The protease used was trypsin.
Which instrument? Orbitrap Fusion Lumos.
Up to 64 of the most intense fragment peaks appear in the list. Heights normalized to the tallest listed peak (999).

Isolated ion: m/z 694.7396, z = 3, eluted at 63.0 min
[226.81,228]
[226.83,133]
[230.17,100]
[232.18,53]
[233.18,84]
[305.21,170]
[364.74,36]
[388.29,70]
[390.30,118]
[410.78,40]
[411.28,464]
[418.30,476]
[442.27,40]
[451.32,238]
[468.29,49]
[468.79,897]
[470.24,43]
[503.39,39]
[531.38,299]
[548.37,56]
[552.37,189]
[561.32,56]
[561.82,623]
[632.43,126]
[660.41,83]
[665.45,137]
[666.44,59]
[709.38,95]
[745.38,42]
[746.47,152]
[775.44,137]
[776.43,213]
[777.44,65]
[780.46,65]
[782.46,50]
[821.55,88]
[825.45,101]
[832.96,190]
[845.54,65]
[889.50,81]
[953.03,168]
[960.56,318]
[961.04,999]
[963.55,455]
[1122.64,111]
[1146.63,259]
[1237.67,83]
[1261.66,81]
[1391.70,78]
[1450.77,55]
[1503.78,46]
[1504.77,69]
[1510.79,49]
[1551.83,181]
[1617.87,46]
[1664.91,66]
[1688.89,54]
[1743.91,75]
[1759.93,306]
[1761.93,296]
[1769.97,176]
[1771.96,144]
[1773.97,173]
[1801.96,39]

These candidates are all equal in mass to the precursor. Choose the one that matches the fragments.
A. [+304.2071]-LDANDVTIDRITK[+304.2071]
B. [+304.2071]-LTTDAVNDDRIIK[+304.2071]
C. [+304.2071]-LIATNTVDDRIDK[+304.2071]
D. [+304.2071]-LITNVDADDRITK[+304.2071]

D, namely [+304.2071]-LITNVDADDRITK[+304.2071].

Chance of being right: 99%
Peaks accounted for: intact tag (305.21), a1 (390.30), y4(2+) (411.28), b1 (418.30), y1 (451.32), y5(2+) (468.79), a2 (503.39), b2 (531.38), y2 (552.37), y7(2+) (561.82), b3 (632.43), y3 (665.45), b10(2+) (709.38), b4 (746.47), y4 (821.55), y12(2+) (832.96), b5 (845.54), b6 (960.56), y7 (1122.64), b8 (1146.63), y8 (1237.67), b9 (1261.66), y10 (1450.77), y11 (1551.83), y12 (1664.91)